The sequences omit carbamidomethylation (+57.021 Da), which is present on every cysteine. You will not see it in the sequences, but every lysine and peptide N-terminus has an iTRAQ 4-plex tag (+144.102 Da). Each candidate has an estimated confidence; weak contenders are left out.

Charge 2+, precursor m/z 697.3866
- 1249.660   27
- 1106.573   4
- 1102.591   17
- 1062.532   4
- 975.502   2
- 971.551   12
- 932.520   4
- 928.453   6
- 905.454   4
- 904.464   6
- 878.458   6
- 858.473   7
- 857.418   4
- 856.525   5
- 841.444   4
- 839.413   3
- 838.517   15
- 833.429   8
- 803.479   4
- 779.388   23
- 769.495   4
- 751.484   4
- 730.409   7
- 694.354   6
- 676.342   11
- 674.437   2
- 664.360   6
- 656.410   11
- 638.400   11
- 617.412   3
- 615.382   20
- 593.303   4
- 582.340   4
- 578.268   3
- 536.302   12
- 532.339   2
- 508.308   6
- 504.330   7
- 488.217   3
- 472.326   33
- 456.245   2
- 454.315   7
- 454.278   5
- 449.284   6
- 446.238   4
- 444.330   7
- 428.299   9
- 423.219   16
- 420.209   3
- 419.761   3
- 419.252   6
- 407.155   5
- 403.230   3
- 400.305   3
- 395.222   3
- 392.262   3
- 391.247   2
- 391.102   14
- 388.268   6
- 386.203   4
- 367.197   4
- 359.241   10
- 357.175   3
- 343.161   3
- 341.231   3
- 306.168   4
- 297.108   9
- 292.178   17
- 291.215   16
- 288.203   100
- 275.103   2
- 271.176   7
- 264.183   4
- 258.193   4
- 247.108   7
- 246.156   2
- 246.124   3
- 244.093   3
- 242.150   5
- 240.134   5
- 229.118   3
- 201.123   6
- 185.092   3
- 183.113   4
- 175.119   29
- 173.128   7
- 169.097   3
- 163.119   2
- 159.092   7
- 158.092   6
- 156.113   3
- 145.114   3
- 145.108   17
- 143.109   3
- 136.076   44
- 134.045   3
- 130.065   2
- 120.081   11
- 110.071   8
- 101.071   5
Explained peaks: 175.119 is y1 | 288.203 is y2 | 403.230 is y3 | 615.382 is y5 | 730.409 is y6 | 858.473 is y7 | 971.551 is y8 | 1102.591 is y9 | 292.178 is b1 | 423.219 is b2 | 536.302 is b3 | 664.360 is b4 | 779.388 is b5 | 878.458 is b6 | 1106.573 is b8 | 158.092 is y1-17 | 271.176 is y2-17 | 386.203 is y3-17 | 841.444 is y7-17 | 264.183 is a1 | 395.222 is a2 | 508.308 is a3 | 343.161 is internal QDV | 357.175 is internal LQD | 456.245 is internal LQDV | 488.217 is internal MLQD | 101.071 is imm Q | 120.081 is imm F | 145.108 is tag ion
Rank 1: FMLQDVLDLR
Confidence: favoured, 70%
Next best: FMLQDVIDLR (outside chance, 30%)
Leucine and isoleucine cannot be told apart here.
Observed mass: 1392.759 Da

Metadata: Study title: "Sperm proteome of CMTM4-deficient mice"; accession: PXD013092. Source organism: Mus musculus. The sample: material: sperm; itraq mix: Cmtm4 knockout and wild type. Digestion protease: trypsin. MS used: Q Exactive.